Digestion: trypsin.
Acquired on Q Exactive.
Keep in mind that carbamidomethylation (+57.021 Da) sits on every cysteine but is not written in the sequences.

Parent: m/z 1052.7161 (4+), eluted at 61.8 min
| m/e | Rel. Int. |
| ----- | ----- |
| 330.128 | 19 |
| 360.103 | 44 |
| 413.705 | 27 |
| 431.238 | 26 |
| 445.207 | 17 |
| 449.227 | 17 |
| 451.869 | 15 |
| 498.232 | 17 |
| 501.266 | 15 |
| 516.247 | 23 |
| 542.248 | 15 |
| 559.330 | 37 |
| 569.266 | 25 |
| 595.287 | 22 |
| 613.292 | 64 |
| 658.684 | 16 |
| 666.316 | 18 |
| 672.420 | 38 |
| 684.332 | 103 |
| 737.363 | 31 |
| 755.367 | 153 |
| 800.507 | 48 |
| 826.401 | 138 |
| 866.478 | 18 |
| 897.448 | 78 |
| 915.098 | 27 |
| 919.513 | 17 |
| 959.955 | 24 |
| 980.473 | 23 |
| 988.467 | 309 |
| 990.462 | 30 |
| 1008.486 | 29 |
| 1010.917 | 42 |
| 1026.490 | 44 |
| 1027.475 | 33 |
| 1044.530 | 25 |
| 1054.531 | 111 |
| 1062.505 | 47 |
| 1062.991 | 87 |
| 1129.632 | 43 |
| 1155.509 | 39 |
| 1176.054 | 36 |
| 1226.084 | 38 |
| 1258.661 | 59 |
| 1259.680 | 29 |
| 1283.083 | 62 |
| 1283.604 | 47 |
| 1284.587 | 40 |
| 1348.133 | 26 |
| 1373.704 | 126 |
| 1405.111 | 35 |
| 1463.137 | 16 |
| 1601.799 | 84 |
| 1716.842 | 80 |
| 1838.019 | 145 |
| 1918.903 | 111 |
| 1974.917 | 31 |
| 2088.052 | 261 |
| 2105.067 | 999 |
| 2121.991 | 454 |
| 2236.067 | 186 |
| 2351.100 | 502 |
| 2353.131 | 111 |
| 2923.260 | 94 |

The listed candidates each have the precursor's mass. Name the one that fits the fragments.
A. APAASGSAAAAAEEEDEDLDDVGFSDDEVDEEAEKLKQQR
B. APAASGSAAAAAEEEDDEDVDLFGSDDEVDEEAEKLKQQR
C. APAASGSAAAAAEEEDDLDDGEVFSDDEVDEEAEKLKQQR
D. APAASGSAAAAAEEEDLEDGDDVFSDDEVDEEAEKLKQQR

It is B, APAASGSAAAAAEEEDDEDVDLFGSDDEVDEEAEKLKQQR. A count of matched b and y ions gives 22 for A, 26 for B, 23 for C and 21 for D.

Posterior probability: 0.98
Peaks accounted for: 330.128 internal-AEE, 360.103 internal-EDD, 431.238 y3, 542.248 b7, 559.330 y4, 595.287 b8-H2O, 613.292 b8, 666.316 b9-H2O, 672.420 y5, 684.332 b9, 737.363 b10-H2O, 755.367 b10, 800.507 y6, 826.401 b11, 897.448 b12, 959.955 y16++, 988.467 y17++, 1008.486 b13-H2O, 1026.490 b13, 1129.632 y9, 1155.509 b14, 1176.054 y20++, 1258.661 y10, 1283.083 y22++, 1284.587 b15, 1373.704 y11, 1405.111 y24++, 1601.799 y13, 1716.842 y14, 1918.903 y16, 2236.067 y19, 2351.100 y20